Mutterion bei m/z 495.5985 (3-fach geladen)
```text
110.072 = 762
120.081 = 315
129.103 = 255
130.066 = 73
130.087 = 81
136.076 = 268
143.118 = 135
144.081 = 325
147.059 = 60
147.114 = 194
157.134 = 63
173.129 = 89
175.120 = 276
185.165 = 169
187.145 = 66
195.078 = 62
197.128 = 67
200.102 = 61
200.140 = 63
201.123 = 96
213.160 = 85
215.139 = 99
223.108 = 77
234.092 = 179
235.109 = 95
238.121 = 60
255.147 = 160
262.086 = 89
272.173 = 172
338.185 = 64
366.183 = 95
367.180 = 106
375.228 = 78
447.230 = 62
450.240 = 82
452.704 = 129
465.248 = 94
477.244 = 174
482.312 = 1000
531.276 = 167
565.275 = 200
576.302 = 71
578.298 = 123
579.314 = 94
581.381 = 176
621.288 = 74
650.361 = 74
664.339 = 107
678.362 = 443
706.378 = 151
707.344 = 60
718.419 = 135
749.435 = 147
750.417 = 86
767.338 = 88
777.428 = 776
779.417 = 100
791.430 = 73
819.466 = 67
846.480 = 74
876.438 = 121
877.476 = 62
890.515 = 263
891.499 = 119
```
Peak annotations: Imm-H 110.072, Imm-Y 136.076, a_1 147.059, y_1 175.120, a_2 234.092, y_2-NH3 255.147, b_2 262.086, y_2 272.173, b_7^2 452.704, y_4 482.312, y_5 581.381, b_6 767.338, y_7 846.480
ID: (+43.01)-MSYTLQHVPIPR (fairly confident)
Molecular formula: C66H105N19O18S
Theoretical neutral mass: 1483.7606 Da
Share of listed intensity explained: 34%
Cleavages seen: 7 of 11
From protein: Glycine N-acyltransferase (GLYAT, Q6IB77)
Protein positions: 275-286
Protein's organism: Homo sapiens
Stretches of unproven order: M1-S2, Y3-L5, P9-I10

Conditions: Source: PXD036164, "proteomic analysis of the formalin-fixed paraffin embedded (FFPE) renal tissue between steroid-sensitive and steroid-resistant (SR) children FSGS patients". In terms of species, the sample is from Homo sapiens. Sample conditions: material: kidney biopsy, formalin-fixed paraffin-embedded; clinical group: focal segmental glomerulosclerosis (children). Cleaved with trypsin. For these measurements the instrument was Q Exactive HF and fragmentation was done by HCD.